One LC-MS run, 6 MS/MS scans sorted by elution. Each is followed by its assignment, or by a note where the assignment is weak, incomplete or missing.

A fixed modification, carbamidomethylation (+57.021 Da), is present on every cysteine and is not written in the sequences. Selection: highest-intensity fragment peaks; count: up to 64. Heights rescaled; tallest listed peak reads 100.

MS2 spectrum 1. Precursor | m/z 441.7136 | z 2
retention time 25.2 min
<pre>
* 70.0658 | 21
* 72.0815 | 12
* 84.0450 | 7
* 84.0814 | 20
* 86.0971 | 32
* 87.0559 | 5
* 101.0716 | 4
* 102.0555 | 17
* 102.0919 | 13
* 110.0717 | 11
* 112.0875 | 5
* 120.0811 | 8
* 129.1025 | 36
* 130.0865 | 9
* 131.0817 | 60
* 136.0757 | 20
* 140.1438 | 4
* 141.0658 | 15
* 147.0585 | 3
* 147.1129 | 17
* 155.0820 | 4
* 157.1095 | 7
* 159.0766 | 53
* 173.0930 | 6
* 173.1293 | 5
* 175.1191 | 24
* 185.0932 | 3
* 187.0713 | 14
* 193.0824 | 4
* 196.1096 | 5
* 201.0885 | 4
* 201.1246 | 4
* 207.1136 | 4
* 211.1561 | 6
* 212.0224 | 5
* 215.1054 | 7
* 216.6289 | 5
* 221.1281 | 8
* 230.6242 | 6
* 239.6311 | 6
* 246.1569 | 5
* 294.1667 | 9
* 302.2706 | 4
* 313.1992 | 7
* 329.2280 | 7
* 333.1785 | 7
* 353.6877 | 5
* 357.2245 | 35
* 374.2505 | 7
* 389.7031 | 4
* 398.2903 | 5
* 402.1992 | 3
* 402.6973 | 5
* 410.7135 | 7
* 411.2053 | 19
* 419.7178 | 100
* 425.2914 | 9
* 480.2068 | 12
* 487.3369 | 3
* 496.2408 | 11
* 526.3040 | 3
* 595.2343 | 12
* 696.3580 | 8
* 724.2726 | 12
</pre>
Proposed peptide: GESIYGEK
Posterior probability: 55%
Observed mass: 881.413 Da
Matched peaks: 147.11 (y1) | 333.18 (y3) | 496.24 (y4) | 696.36 (y6) | 187.07 (b2) | 129.10 (y1-H2O) | 130.09 (y1-NH3) | 159.08 (a2) | 84.05 (imm. E-H2O) | 84.08 (imm. K-NH3) | 86.10 (imm. L/I) | 102.06 (imm. E) | 136.08 (imm. Y)

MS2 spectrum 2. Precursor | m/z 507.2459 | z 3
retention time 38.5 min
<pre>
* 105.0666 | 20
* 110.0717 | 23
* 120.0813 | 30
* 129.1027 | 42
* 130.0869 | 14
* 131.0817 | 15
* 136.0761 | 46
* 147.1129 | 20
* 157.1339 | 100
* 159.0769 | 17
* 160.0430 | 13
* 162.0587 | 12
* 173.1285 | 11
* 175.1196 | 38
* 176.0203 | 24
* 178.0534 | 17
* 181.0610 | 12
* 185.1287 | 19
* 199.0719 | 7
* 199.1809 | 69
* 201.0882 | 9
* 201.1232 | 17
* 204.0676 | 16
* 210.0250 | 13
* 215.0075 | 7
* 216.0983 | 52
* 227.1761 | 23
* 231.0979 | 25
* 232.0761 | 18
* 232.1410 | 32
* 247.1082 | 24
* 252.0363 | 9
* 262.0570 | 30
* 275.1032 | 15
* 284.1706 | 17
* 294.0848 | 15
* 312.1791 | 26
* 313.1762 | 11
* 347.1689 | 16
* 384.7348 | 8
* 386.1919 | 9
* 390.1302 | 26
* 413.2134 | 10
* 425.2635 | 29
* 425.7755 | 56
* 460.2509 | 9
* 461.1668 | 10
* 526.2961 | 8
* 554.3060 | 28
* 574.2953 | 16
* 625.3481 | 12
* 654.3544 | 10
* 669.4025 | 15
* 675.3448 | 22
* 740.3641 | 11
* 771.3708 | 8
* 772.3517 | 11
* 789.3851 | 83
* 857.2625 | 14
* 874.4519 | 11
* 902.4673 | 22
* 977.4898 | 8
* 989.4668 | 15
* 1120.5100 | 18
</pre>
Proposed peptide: AISQMN[+0.9840]GYQIEHK
Posterior probability: 98%
Mods: deamidation on N6
Observed mass: 1518.716 Da
Matched peaks: 147.11 (y1) | 284.17 (y2) | 413.21 (y3) | 526.30 (y4) | 654.35 (y5) | 874.45 (y7) | 989.47 (y8) | 1120.51 (y9) | 185.13 (b2) | 129.10 (y1-H2O) | 130.09 (y1-NH3) | 157.13 (a2) | 110.07 (imm. H) | 136.08 (imm. Y)

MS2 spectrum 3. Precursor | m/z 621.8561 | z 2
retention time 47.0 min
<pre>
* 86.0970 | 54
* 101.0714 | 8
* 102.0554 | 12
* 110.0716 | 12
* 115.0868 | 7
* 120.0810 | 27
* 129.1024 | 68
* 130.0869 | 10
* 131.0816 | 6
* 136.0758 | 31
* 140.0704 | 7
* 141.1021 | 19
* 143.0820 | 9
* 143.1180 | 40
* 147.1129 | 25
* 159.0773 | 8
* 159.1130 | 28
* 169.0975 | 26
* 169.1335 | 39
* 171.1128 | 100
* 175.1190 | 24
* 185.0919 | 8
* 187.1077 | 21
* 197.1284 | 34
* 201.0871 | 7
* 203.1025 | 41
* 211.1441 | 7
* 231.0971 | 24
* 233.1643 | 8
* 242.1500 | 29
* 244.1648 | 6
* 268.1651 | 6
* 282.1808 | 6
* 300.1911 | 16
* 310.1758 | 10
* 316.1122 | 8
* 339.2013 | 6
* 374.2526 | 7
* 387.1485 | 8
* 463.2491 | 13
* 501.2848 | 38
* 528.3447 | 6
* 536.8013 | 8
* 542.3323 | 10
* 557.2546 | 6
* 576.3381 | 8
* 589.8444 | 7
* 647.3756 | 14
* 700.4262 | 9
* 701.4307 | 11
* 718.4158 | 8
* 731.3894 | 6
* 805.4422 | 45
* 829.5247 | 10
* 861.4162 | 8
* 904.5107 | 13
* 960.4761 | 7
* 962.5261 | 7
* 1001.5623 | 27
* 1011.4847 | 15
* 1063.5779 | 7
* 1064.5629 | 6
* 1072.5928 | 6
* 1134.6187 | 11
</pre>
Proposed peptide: VAAPVSAALGATSK
Posterior probability: 99%
Mods: none
Observed mass: 1241.698 Da
Matched peaks: 147.11 (y1) | 463.25 (y5) | 576.34 (y6) | 647.38 (y7) | 718.42 (y8) | 805.44 (y9) | 904.51 (y10) | 1001.56 (y11) | 501.28 (y11++) | 1072.59 (y12) | 536.80 (y12++) | 171.11 (b2) | 242.15 (b3) | 339.20 (b4) | 129.10 (y1-H2O) | 130.09 (y1-NH3) | 143.12 (a2) | 268.17 (internal APV) | 86.10 (imm. L/I)

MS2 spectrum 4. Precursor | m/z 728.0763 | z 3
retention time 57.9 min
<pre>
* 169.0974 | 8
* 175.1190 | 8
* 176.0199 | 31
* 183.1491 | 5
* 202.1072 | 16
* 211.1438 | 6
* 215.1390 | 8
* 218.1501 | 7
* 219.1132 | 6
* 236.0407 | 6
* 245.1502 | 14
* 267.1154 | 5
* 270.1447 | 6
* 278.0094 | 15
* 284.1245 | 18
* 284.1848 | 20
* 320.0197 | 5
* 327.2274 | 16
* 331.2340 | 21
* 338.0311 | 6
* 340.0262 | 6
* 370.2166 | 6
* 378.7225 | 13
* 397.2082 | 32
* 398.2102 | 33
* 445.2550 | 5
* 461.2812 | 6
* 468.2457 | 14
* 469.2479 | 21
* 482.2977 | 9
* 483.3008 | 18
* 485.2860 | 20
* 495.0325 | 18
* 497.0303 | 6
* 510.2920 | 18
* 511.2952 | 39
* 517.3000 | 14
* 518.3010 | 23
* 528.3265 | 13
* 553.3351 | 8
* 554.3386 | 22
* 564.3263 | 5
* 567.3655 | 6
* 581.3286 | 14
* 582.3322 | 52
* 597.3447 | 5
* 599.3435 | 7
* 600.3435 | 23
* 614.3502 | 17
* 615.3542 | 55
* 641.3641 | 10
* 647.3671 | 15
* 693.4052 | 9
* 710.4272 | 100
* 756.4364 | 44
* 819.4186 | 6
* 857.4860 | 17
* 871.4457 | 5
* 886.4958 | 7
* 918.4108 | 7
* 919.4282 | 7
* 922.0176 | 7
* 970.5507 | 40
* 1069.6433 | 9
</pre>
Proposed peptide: [+27.9949]-TIPATSDGKTIVLTPEQVKR
Posterior probability: 40%
Observed mass: 2181.207 Da
Matched peaks: 175.12 (y1) | 756.44 (y6) | 378.72 (y6++) | 857.49 (y7) | 1069.64 (y9) | 886.50 (y16++) | 922.02 (y17++) | 647.37 (y18+++) | 215.14 (a2)

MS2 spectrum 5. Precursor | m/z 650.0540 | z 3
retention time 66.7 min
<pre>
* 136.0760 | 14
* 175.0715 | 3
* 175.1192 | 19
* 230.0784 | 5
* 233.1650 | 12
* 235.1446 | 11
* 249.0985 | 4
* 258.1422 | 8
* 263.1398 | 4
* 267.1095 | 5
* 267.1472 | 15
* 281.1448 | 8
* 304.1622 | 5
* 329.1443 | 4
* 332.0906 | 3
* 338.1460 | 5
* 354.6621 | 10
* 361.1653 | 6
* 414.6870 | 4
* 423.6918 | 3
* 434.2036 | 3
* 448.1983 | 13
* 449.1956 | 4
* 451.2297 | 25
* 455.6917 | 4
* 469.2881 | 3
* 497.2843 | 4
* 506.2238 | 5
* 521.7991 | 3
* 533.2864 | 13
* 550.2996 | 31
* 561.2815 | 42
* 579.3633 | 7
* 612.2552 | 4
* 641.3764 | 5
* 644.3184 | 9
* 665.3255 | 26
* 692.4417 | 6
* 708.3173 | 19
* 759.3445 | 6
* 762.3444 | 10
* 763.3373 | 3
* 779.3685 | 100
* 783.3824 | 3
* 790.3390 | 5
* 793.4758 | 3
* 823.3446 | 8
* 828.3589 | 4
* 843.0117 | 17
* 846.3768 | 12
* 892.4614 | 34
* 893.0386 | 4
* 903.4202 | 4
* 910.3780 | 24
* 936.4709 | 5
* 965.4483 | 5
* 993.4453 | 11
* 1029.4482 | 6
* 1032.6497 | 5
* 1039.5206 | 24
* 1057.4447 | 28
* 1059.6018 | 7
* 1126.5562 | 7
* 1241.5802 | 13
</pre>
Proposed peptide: YVVLRELEGPVLYLKR at M+1
Posterior probability: 85%
Mods: none
Observed mass: 1947.140 Da (M+1 peak)
Matched peaks: 175.12 (y1) | 579.36 (y4) | 692.44 (y5) | 793.48 (y13++) | 843.01 (y14++) | 263.14 (b2) | 235.14 (a2) | 136.08 (imm. Y)

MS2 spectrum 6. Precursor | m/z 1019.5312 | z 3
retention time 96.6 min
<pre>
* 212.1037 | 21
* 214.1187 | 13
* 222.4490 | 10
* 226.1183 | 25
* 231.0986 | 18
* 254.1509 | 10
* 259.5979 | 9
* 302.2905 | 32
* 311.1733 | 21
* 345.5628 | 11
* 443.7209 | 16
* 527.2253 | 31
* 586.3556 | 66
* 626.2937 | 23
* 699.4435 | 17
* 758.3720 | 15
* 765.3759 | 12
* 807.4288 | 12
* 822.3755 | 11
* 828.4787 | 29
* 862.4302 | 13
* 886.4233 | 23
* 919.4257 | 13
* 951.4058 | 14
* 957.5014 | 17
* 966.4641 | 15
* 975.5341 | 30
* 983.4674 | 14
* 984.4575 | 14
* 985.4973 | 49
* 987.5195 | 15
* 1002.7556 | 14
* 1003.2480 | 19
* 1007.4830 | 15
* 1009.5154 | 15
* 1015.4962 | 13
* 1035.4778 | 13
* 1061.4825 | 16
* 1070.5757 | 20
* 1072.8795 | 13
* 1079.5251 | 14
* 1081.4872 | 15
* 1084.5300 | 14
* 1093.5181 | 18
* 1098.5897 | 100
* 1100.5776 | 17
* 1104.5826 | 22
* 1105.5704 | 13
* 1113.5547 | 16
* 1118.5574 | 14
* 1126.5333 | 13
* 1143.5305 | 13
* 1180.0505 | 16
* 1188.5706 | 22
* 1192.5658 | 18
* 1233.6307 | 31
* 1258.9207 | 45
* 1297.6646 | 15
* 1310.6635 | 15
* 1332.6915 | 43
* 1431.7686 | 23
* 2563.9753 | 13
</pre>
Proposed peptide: TDRQASVQVLPDWQVVEEFELPQLTK at M+1
Posterior probability: 99%
Mods: none
Observed mass: 3055.572 Da (M+1 peak)
Matched peaks: 586.36 (y5) | 699.44 (y6) | 828.48 (y7) | 975.53 (y8) | 1104.58 (y9) | 1233.63 (y10) | 1332.69 (y11) | 1431.77 (y12) | 758.37 (b7) | 886.42 (b8) | 443.72 (b8++) | 985.50 (b9) | 1098.59 (b10) | 1310.66 (b12) | 862.43 (b15++) | 957.50 (a9) | 527.23 (internal PDWQ) | 626.29 (internal PDWQV)

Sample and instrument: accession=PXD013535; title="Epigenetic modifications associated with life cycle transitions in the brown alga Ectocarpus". The sample was sourced from Ectocarpus siliculosus. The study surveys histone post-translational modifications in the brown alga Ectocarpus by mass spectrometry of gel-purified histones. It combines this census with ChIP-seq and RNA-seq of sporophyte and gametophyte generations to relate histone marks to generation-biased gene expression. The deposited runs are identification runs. Sample details: strain: Ec32; material: histones from isolated nuclei; extract: acid-extracted histones, SDS-PAGE gel band, protease digest. Digestion protease: trypsin. Tandem mass spectra were obtained on Q Exactive HF-X by means of HCD fragmentation.